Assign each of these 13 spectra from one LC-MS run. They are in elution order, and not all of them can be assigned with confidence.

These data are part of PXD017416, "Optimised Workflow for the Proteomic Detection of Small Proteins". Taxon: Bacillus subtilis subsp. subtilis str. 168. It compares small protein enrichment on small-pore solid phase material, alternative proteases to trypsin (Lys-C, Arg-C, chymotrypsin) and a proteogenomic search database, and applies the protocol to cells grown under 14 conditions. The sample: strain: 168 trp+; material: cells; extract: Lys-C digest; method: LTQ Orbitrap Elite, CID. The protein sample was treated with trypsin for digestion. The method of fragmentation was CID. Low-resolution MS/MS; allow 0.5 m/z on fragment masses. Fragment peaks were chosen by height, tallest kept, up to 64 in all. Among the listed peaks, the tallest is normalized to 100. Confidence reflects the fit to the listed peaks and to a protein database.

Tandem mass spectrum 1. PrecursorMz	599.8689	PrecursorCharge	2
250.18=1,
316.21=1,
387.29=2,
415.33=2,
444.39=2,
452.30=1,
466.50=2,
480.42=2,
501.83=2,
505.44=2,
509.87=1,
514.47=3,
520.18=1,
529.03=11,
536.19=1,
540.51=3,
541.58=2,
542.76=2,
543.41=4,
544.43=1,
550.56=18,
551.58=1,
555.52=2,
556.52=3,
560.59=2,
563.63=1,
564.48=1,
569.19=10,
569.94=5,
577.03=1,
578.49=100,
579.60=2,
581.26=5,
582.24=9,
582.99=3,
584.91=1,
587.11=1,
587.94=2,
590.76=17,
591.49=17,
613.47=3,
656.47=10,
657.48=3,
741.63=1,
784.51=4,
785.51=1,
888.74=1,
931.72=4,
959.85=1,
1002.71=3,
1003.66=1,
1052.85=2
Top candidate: VPAFKPGK[+43.0058]ALK - 60%; or VPAFKPGKALK[+43.0058] - 25%
Assigned peaks, assuming the first:
a4 387.29
y8++ 466.50
b5 543.41
b5 isotope 544.43
y10++ 550.56
precursor-H2O++ 590.76
y6 656.47
y6 isotope 657.48
y7 784.51
y7 isotope 785.51
y8 931.72
y9 1002.71
y9 isotope 1003.66

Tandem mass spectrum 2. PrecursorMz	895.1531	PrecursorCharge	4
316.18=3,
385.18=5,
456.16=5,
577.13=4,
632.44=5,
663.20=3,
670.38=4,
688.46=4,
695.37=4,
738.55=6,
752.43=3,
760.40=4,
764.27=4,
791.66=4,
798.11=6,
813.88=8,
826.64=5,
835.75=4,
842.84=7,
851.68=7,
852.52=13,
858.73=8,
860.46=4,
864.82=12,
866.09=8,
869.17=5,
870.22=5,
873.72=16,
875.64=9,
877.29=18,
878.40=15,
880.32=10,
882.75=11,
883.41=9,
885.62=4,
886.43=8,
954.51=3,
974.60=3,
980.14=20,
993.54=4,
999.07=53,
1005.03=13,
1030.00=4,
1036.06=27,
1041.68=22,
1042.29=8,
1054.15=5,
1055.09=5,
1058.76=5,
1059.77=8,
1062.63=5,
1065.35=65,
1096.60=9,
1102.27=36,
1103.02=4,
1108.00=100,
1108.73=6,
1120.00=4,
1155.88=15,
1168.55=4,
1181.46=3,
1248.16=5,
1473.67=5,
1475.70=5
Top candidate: [+57.0215]-AQQAQGGANAEGKADDNVVDAEYEEVNDDQNKK - 35%
Assigned peaks:
b3 385.18
b4 456.16
b8-NH3 752.43
y23+++ 875.64
b18-H2O++ 882.75
b9 883.41
b10 954.51
y27+++ 980.14
b20++ or y28+++ 999.07
y17++ 1005.03
y29+++ 1041.68
y18++ 1062.63
y30+++ 1065.35
y31+++ 1108.00
y19++ 1120.00
y20++ 1155.88
y22++ 1248.16
b28++ 1473.67

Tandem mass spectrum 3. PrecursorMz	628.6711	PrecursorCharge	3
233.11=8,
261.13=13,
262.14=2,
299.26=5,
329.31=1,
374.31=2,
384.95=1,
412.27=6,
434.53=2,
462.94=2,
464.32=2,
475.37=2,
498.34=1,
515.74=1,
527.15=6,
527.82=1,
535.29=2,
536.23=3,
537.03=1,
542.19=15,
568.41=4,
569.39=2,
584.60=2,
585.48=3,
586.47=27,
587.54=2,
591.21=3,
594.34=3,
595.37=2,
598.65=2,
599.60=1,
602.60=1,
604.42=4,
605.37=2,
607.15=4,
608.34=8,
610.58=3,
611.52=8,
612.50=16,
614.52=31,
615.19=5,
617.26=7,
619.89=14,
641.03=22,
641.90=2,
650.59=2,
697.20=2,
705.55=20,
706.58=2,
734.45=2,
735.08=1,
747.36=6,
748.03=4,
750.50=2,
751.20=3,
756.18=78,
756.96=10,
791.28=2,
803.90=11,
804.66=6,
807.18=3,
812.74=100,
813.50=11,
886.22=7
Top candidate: LFITEGK[+43.0058]QGVRYSAGSK - 80%; or LFITEGKQGVRYSAGSK[+43.0058] - 5%
Assigned peaks, assuming the first:
a2 233.11
b2 261.13
b3 374.31
b4 475.37
y15+++ 542.19
b5-H2O 586.47
b5-H2O isotope 587.54
y6-H2O 594.34
b5 604.42
b5 isotope 605.37
y11++ or y6 612.50
y12++ 641.03
y13++ 705.55
y14++ 756.18
y15-NH3++ or y15-H2O++ 803.90
y15++ 812.74
y16++ 886.22

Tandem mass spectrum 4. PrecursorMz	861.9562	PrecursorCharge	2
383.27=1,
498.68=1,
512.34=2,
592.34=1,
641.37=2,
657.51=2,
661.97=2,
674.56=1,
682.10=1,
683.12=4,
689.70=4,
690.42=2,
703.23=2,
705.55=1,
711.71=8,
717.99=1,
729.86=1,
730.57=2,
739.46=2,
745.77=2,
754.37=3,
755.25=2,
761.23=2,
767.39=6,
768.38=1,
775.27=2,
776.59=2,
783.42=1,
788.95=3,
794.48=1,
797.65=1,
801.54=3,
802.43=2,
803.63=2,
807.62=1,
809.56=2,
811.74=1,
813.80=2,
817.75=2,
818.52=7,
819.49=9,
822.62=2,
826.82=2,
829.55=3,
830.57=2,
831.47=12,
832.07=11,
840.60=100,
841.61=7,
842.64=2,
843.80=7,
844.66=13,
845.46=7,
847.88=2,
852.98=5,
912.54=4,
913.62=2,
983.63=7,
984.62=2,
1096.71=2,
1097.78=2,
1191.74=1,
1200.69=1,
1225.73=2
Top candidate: [+43.0058]-ATEGPKLAASLEEHVK - 55%; or ATEGPK[+43.0058]LAASLEEHVK - 30%
Assigned peaks, assuming the first:
y5 641.37
b15++ 788.95
precursor-H2O++ 852.98
y8 912.54
y8 isotope 913.62
y9 983.63
y9 isotope 984.62
y10 1096.71
y10 isotope 1097.78

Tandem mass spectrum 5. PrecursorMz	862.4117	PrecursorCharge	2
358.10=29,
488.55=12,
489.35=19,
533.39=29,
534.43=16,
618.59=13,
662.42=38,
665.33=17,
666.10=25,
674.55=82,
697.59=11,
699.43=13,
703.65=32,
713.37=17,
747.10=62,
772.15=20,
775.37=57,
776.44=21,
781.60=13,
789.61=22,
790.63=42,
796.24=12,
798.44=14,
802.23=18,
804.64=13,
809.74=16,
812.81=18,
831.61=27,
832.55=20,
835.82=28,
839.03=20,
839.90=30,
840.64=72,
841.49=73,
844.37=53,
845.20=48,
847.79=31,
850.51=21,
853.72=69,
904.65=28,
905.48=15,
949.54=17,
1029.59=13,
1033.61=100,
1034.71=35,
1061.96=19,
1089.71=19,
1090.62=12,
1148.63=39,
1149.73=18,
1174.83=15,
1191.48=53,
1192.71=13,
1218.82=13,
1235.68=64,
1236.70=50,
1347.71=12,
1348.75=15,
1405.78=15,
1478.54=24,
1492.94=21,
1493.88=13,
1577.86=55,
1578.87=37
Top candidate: [+57.0215]-SSSGLSDEEIERMVK - 90%
Assigned peaks:
b4-H2O 358.10
b5 489.35
y4 533.39
y10++ 618.59
y5 662.42
b12++ 674.55
y12++ 703.65
y13++ 747.10
y6 775.37
y6 isotope 776.44
y14-H2O++ 781.60
b14++ 789.61
y14++ 790.63
precursor-H2O++ 853.72
y7 904.65
y7 isotope 905.48
b9 949.54
y8 1033.61
y8 isotope 1034.71
y9 1148.63
y9 isotope 1149.73
b11 1191.48
y10 1235.68
y10 isotope 1236.70
b12 1347.71
y11 1348.75
y12 1405.78
y13 1492.94
y13 isotope 1493.88
b14 1577.86
b14 isotope 1578.87

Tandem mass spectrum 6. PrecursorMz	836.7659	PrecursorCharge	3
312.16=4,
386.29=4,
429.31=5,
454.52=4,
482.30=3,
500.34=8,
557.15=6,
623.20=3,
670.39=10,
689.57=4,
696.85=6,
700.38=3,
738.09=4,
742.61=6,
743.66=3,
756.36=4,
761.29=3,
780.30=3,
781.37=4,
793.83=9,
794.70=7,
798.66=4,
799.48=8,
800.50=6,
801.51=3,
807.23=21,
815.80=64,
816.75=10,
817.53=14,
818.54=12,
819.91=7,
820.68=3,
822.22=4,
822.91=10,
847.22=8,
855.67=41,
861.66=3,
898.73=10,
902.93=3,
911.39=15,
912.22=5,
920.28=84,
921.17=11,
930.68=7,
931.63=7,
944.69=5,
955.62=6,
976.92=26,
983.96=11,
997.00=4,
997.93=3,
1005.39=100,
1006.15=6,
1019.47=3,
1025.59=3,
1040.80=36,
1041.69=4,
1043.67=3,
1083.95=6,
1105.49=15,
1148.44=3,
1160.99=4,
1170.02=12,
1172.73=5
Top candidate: AVEEAGIEPVDRPEIDVEK[+43.0058]IEK - 20%; or AVEEAGIEPVDRPEIDVEKIEK[+43.0058] - 10%
Assigned peaks, assuming the first:
b4 429.31
b5-H2O 482.30
b5 500.34
b7 670.39
y5 689.57
b8 799.48
y13++ 807.23
y14++ 855.67
y15-H2O++ or y15-NH3++ 911.39
y15++ 920.28
y16++ 976.92
y17++ 1005.39
y18++ 1040.80
y19++ 1105.49
y20++ 1170.02

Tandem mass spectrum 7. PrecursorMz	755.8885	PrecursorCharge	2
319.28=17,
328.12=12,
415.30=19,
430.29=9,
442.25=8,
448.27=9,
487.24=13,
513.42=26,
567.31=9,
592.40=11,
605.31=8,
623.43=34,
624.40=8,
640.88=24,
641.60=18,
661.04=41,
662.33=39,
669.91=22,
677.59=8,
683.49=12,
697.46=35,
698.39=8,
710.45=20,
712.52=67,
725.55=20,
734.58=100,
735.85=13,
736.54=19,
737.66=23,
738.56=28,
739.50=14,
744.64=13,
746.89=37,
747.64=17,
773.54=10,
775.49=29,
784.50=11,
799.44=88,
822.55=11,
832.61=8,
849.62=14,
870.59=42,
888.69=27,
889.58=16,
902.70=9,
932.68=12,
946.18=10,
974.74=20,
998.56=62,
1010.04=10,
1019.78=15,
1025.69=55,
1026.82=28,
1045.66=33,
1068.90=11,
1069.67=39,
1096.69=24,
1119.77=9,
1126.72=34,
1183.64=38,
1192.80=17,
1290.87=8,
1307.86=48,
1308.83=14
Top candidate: [+43.0058]-FAHTDAIAQAGGPLV - 75%
Assigned peaks:
y5 442.25
y6 513.42
y7 641.60
y14++ 661.04
b14++ 697.46
y8 712.52
precursor-H2O++ 746.89
b7 799.44
b8 870.59
b9 998.56
b10 1069.67
b11 1126.72
b12 1183.64

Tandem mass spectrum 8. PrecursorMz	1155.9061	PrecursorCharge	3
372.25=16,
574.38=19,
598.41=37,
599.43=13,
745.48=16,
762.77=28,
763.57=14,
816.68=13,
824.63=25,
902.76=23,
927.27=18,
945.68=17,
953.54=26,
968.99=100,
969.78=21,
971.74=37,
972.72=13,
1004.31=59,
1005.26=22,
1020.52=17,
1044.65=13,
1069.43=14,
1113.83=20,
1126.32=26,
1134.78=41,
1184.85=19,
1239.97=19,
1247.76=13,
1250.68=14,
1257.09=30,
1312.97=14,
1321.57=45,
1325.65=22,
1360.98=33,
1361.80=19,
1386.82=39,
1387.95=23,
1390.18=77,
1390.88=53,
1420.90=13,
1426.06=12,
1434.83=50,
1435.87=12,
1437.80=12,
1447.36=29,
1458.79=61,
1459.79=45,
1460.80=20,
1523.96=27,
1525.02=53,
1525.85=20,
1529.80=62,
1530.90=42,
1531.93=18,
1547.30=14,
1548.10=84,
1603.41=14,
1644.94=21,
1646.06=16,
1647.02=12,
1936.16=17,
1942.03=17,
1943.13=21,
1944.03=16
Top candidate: IFAELLHEGTQ[+0.9840]FHPSLDAPSETVEAFPEPQK - 75%
Assigned peaks:
y3 372.25
b5 574.38
y5 598.41
y5 isotope 599.43
y6 745.48
b7 824.63
b16-H2O++ 902.76
y25+++ 927.27
y8 945.68
b8 953.54
b17++ 968.99
y18++ 971.74
b18++ 1004.31
y9 1044.65
y29+++ 1069.43
y20++ 1113.83
y23++ 1257.09
y24++ 1321.57
b24++ 1325.65
b25++ 1360.98
y25++ 1390.18
b26++ 1434.83
y26-H2O++ 1437.80
y13 1458.79
y13 isotope 1459.79
b13 1525.02
b13 isotope 1525.85
y14 1529.80
y14 isotope 1530.90
b28++ 1548.10
y29++ 1603.41
y15 1644.94
y15 isotope 1646.06
y18 1942.03
y18 isotope 1943.13

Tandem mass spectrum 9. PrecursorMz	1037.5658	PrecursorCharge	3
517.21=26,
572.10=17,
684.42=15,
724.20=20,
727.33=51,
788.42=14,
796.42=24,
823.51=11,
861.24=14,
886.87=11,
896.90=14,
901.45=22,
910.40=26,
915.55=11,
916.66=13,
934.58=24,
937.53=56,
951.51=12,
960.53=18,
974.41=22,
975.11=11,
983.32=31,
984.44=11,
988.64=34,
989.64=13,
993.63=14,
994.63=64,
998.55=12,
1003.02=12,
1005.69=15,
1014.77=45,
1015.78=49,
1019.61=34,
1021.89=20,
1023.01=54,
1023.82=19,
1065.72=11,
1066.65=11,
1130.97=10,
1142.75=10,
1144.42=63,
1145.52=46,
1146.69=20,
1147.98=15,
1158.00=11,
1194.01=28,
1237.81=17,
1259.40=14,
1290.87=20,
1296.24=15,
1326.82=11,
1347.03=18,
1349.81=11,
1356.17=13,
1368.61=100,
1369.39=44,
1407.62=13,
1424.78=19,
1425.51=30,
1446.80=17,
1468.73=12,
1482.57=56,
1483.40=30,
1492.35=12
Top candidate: TLGRFQLTDIPPAPRGVPQIEVSFDIDK isolated at M+1 - 99%
Assigned peaks:
y6 or y13++ 724.20
y7 823.51
b16++ 861.24
b17++ 910.40
y18++ 983.32
b27+++ 988.64
b19++ 1023.01
y9 1065.72
b21++ 1144.42
y21++ 1147.98
b22++ 1194.01
y11 1290.87
b25++ 1368.61
b26++ 1424.78
y13 1446.80
b27++ 1482.57

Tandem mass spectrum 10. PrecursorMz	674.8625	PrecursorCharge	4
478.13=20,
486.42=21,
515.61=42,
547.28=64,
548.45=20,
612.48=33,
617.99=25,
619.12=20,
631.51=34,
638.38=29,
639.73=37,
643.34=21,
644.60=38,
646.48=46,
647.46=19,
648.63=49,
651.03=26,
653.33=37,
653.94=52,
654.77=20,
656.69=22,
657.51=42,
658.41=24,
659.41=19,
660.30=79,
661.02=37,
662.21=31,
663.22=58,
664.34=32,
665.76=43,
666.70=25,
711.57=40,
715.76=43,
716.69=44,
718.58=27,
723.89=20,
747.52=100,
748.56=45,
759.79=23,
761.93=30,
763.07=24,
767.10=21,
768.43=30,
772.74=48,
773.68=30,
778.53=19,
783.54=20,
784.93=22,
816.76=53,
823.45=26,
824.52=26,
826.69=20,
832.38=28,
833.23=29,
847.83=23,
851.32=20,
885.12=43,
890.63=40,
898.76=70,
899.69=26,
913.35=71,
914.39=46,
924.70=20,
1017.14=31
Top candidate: SPVILGVSEGAGRYMGGFK[+43.0058]TVVAMVK - 40%
Assigned peaks:
y5 547.28
y5 isotope 548.45
b13++ 612.48
y6 646.48
y6 isotope 647.46
y7 747.52
y7 isotope 748.56
b15++ 759.79
b17++ 816.76

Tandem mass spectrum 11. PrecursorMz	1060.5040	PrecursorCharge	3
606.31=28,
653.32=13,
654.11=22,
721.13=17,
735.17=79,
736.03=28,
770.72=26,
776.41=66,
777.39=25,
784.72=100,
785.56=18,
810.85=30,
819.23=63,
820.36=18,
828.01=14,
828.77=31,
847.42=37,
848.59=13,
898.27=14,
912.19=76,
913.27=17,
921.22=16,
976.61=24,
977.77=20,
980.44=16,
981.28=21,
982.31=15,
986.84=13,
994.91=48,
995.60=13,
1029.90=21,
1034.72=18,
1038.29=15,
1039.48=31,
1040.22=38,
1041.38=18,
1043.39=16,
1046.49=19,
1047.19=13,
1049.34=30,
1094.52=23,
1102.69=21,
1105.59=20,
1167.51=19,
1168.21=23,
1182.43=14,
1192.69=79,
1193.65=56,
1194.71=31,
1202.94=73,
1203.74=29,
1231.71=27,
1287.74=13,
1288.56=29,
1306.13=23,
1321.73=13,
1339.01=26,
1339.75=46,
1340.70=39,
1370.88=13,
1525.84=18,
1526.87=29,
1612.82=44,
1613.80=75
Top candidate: no reliable match

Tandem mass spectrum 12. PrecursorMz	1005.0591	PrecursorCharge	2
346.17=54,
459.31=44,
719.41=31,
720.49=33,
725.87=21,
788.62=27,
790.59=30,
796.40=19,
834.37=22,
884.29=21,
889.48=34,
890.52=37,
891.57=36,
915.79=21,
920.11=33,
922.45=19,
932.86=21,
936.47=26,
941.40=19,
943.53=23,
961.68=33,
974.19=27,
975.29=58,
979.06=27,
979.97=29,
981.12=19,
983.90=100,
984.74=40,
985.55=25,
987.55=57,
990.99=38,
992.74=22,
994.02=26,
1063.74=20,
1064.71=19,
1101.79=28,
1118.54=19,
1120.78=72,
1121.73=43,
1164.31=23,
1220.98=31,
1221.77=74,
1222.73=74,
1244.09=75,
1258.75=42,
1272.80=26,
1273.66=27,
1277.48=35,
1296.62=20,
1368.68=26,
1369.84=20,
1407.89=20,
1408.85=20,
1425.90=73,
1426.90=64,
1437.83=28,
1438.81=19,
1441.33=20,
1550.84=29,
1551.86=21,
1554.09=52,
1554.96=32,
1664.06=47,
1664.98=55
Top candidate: [+57.0215]-VSVIGAGFTGATTAFLIAQK - 65%
Assigned peaks:
y3 346.17
y4 459.31
y6 719.41
b8 788.62
y7 790.59
y17++ 834.37
b9 889.48
y9 992.74
y10 1063.74
b12 1118.54
y11 1120.78
y11 isotope 1121.73
y12 1221.77
b14-H2O 1272.80
y13 1368.68
y13 isotope 1369.84
y14-H2O 1407.89
y14-H2O isotope 1408.85
y14 1425.90
y14 isotope 1426.90
b15 1437.83
b15 isotope 1438.81
b16 1550.84
b16 isotope 1551.86
y16 1554.09
y16 isotope 1554.96
b17 1664.06
b17 isotope 1664.98

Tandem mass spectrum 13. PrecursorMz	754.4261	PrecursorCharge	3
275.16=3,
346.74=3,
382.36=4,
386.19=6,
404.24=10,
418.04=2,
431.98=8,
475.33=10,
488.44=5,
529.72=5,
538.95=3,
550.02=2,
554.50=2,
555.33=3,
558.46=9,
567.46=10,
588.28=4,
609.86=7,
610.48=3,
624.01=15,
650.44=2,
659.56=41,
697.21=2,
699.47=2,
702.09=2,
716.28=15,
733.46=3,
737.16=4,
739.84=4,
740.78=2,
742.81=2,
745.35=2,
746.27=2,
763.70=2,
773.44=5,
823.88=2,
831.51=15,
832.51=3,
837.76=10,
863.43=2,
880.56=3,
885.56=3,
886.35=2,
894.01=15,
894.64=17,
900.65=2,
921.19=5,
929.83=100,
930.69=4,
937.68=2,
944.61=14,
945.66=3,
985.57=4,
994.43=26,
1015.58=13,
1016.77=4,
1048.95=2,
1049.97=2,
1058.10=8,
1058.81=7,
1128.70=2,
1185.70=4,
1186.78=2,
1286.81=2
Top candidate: [+43.0058]-REIIHAVLTGLALDQLAEQK - 80%
Assigned peaks:
y2 275.16
b5++ 346.74
b6++ 382.36
y3-H2O 386.19
y3 404.24
b7++ 431.98
y4 475.33
b8++ 488.44
b9++ 538.95
b4 555.33
b10-H2O++ 558.46
b10++ 567.46
y5 588.28
b11++ 624.01
b12++ 659.56
b13++ or y6 716.28
b14++ 773.44
y7 831.51
y7 isotope 832.51
b15++ 837.76
b16++ 894.01
b17++ 929.83
y8 944.61
y8 isotope 945.66
b18++ 994.43
y9 1015.58
y9 isotope 1016.77
b19++ 1058.10
y10 1128.70
y11 1185.70
y11 isotope 1186.78
y12 1286.81